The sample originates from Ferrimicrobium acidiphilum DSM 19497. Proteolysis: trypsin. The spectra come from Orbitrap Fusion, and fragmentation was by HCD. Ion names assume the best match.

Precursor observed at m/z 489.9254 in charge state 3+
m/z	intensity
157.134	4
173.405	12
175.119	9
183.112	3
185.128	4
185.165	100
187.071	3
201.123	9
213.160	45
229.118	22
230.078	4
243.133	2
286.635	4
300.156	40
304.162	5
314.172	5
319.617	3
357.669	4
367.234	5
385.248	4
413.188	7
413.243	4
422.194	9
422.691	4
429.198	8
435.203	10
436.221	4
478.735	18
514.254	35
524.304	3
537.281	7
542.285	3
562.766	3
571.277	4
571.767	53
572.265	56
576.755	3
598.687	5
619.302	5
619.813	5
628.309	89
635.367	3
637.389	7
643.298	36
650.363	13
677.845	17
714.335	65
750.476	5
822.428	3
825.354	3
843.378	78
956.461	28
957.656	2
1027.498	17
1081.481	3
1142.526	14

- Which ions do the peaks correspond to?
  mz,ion
175.119,y1
304.162,y2
435.203,y3
572.265,y4
286.635,y4++
643.298,y5
714.335,y6
357.669,y6++
843.378,y7
422.194,y7++
956.461,y8
478.735,y8++
1027.498,y9
514.254,y9++
1142.526,y10
571.767,y10++
628.309,y11++
677.845,y12++
213.160,b2
413.188,y7-H2O++
562.766,y10-H2O++
619.302,y11-H2O++
185.165,a2
157.134,int. AL-CO
185.128,int. AL
187.071,int. DA
201.123,int. LD-CO
229.118,int. LD
243.133,int. LE
300.156,int. LDA
314.172,int. ALE
413.243,int. LDAL
429.198,int. DALE

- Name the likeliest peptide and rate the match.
  LVLDALEAAHMER
Confidence in the match: 99%

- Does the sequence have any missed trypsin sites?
  None were missed.

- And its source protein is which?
  Mycothiol acetyltransferase (mshD1, A0A0D8FWW3), residues 89 to 101.

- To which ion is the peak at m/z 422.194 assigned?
  At m/z 422.194: y7++, corresponding to the last 7 residues (EAAHMER), charge 2+.